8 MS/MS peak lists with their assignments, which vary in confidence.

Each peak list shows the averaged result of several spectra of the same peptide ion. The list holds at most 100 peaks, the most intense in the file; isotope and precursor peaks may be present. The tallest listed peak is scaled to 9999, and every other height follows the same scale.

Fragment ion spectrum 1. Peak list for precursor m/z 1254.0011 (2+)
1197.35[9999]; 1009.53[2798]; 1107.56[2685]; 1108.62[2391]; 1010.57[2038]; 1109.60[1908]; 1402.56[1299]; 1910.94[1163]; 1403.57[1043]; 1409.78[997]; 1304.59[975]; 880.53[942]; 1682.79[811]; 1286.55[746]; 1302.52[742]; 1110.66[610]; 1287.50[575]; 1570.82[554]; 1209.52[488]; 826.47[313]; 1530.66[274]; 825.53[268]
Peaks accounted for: 1197.35: y20 2+ | 1107.56: y9 | 1108.62: y9 M+1 | 1530.66: b14-H3PO4
Candidate peptides:
1. NQEEGSTNC(cam)S(ph)NVVEEEMTLEK | 25%
2. NQEEGS(ph)TNC(cam)SNVVEEEMTLEK | 20%
3. NQEEGST(ph)NC(cam)SNVVEEEMTLEK | 10%
These differ only in where the modification sits.

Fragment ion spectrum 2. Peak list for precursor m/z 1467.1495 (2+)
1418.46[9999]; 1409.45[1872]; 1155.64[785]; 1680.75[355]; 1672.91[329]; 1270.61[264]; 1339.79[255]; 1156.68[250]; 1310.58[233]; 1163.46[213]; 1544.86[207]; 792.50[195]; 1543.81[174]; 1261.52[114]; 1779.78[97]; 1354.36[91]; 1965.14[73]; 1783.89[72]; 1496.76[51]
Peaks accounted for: 1418.46: parent-H3PO4 2+ | 1155.64: y9 | 1680.75: b14-H3PO4 | 1672.91: y13 | 1270.61: y10 | 1339.79: y11-H2O | 1156.68: y9 M+1 | 1163.46: b10-H3PO4 | 1544.86: y12 M+1 | 1543.81: y12 | 1261.52: b10 | 1783.89: y14-H2O
Candidate peptides:
1. VTNFDKS(ph)PYEEWSDFLETYQNLK | 45%
2. VT(ph)NFDKSPYEEWSDFLETYQNLK | 5%
These differ only in where the modification sits.

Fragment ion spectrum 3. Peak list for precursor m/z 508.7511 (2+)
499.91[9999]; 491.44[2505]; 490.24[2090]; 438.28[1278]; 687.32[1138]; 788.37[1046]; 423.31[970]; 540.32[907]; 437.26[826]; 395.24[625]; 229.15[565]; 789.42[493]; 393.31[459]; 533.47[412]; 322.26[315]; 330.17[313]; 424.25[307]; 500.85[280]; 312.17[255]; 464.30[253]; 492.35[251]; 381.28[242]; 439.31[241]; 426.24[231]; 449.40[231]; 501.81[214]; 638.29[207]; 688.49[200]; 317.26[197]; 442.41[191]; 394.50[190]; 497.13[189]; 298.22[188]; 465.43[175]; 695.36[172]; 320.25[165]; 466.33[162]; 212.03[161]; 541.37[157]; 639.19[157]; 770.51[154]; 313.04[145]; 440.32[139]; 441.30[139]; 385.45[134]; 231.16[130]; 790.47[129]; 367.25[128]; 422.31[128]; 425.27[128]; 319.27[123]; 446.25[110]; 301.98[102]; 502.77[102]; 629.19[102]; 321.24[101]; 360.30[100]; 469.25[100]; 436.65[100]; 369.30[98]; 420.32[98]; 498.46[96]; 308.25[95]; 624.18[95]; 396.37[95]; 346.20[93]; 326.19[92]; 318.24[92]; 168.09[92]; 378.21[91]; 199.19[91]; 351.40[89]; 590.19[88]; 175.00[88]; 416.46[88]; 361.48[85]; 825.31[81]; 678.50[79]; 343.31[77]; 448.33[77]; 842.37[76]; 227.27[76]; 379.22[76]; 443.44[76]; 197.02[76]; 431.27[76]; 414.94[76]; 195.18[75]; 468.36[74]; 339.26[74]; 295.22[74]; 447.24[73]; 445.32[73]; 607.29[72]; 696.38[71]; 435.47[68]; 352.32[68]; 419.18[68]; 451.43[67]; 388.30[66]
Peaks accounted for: 499.91: parent-H2O 2+ | 687.32: y5 | 788.37: y6 | 540.32: y4 | 229.15: b2 | 789.42: y6 M+1 | 393.31: y3 | 322.26: y2 | 330.17: b3 | 312.17: b3-H2O | 688.49: y5 M+1 | 541.37: y4 M+1
Candidate peptides:
1. NNTFFAFR | 98%

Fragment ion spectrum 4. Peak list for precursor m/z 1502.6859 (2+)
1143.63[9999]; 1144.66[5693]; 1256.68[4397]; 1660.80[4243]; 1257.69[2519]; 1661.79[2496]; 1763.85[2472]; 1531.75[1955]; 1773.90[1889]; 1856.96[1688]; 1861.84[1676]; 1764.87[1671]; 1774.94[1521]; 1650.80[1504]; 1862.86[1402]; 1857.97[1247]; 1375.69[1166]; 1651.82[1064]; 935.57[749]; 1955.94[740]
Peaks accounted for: 1143.63: y9 | 1144.66: y9 M+1 | 1256.68: y10 | 1660.80: y13 | 1257.69: y10 M+1 | 1661.79: y13 M+1 | 1763.85: b15-H3PO4 | 1531.75: y12 | 1773.90: y14 | 1856.96: y15-H3PO4 | 1861.84: b15 | 1764.87: b15-H3PO4 M+1 | 1774.94: y14 M+1 | 1650.80: b14-H3PO4 | 1862.86: b15 M+1 | 1857.97: y15-H3PO4 M+1 | 1375.69: b12-H3PO4 | 1651.82: b14-H3PO4 M+1 | 935.57: b8
Candidate peptides:
1. NDVTYTKLDT(ph)IEC(cam)DIPINEELSWR | 50%
2. NDVT(ph)YTKLDTIEC(cam)DIPINEELSWR | 20%
3. NDVTYT(ph)KLDTIEC(cam)DIPINEELSWR | 20%
These differ only in where the modification sits.

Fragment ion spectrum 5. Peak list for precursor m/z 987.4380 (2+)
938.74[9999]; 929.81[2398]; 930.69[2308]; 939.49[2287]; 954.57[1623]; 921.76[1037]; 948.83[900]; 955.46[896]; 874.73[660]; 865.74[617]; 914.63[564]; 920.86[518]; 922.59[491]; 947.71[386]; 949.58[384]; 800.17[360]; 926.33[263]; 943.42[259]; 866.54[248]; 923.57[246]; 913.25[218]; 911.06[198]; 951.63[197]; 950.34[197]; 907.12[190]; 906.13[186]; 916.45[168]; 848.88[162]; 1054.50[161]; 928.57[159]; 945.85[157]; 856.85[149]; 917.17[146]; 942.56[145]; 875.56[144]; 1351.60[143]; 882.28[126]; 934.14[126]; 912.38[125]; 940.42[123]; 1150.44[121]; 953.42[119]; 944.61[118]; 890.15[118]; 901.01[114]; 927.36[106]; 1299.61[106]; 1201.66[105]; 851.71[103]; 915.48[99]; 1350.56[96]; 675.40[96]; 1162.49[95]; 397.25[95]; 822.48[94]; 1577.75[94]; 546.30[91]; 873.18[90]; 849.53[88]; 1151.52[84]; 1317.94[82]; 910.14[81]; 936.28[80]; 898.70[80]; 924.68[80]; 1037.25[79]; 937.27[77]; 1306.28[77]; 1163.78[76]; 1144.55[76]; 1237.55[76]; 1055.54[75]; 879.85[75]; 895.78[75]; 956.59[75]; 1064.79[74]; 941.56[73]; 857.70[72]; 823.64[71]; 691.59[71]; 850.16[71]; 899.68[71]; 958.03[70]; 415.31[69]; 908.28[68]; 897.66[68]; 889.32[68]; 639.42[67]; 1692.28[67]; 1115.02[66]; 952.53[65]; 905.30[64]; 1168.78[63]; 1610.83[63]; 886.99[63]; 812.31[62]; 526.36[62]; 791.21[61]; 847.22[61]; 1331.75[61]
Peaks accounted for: 938.74: parent-H3PO4 2+ | 921.76: y14-H2O 2+ or y14-NH3 2+ | 865.74: b14-H3PO4 2+ | 914.63: b14 2+ | 800.17: y13-H3PO4 2+ | 926.33: b7 | 927.36: b7 M+1
Candidate peptides:
1. NYHMEHNKNS(ph)IELHK | 90%

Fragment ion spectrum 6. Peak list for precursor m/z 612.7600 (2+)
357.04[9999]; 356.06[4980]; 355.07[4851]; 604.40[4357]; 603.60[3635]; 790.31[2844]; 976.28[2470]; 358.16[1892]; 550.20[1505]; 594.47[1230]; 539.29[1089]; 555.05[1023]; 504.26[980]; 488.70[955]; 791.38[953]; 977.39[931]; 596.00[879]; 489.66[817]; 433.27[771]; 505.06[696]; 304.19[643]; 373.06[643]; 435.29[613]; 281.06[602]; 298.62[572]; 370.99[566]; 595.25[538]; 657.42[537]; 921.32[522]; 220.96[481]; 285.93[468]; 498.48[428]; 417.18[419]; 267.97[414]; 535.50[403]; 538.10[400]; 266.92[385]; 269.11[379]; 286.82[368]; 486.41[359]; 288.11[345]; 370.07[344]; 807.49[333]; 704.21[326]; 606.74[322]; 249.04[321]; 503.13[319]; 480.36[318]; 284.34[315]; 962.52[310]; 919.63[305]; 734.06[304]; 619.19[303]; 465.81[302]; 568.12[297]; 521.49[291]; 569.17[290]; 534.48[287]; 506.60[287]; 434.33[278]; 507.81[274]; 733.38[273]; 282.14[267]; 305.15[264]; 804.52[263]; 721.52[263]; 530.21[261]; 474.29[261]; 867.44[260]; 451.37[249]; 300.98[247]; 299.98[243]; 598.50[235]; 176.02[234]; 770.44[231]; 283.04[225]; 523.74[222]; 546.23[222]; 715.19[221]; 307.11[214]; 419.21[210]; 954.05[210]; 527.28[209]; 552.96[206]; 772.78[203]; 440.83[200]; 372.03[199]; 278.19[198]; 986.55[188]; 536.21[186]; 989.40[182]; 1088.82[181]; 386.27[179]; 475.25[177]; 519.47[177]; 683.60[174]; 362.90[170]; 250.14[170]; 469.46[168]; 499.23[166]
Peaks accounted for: 603.60: parent-H2O 2+ | 790.31: y7 | 976.28: y9 | 539.29: y10 2+ | 504.26: y4 | 488.70: y9 2+ | 791.38: y7 M+1 | 977.39: y9 M+1 | 433.27: y3 | 304.19: y2 | 435.29: b4 | 921.32: b9 | 417.18: b4-H2O | 288.11: b3-H2O | 704.21: b7-NH3 | 619.19: y5 | 434.33: y3 M+1 | 733.38: y6 | 474.29: b5-H2O | 278.19: a3
Candidate peptides:
1. FTGEGNDAEER | 99%

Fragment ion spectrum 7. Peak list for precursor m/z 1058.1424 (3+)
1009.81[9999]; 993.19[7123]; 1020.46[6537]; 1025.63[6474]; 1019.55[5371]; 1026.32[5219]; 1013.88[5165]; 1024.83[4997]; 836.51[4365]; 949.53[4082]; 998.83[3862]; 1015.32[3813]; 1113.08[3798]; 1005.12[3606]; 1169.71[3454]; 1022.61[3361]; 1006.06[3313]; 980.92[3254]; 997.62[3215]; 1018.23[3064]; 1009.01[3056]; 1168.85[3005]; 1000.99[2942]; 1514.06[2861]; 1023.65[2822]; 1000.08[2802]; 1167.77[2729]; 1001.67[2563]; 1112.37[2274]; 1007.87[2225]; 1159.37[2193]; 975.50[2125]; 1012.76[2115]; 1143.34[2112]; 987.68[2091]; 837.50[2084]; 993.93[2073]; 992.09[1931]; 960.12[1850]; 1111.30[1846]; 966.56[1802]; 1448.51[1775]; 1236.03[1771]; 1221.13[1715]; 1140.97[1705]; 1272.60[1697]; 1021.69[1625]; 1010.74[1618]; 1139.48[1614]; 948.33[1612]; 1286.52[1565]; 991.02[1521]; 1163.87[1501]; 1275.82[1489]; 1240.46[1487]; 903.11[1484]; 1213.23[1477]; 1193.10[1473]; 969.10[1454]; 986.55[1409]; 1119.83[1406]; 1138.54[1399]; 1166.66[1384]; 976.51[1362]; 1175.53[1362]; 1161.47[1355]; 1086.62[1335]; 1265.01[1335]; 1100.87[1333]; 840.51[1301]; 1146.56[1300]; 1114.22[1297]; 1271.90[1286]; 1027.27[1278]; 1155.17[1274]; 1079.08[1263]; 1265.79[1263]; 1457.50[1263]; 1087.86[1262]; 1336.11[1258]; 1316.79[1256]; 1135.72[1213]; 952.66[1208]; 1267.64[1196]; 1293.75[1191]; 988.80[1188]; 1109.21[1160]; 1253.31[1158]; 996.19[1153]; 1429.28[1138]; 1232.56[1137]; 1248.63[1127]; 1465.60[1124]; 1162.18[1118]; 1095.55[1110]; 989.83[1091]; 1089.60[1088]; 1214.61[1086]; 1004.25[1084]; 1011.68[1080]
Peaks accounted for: 1025.63: parent-H3PO4 3+ | 836.51: y7 | 949.53: y8 | 997.62: b17-H2O 2+ | 1018.23: y17 2+ | 1168.85: b20 2+ | 1167.77: y20 2+ | 837.50: y7 M+1 | 1111.30: y19 2+ | 1275.82: y11 | 1138.54: b10 | 1267.64: b11
Candidate peptides:
1. IISS(ph)DNELGEENEEEENVIIC(cam)TDSILK | 45%
2. IIS(ph)SDNELGEENEEEENVIIC(cam)TDSILK | 45%
These differ only in where the modification sits.

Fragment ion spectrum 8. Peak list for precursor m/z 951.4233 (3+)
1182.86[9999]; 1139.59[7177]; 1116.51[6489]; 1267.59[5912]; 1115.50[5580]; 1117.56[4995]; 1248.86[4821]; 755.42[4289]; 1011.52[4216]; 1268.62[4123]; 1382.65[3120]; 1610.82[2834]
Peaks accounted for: 1115.50: y9
Candidate peptides:
1. TQQNPQQNAQQNTQQNTQQQS(ph)TTK | 25%
2. TQQNPQQNAQQNTQQNTQQQST(ph)TK | 10%
3. TQQNPQQNAQQNTQQNTQQQSTT(ph)K | 10%
4. TQQNPQQNAQQNTQQNT(ph)QQQSTTK | 10%
These differ only in where the modification sits.

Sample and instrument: The sample analysed here came from Plasmodium falciparum. Fragmented using CID. Fragment masses are of low resolution, good to about 0.5 m/z.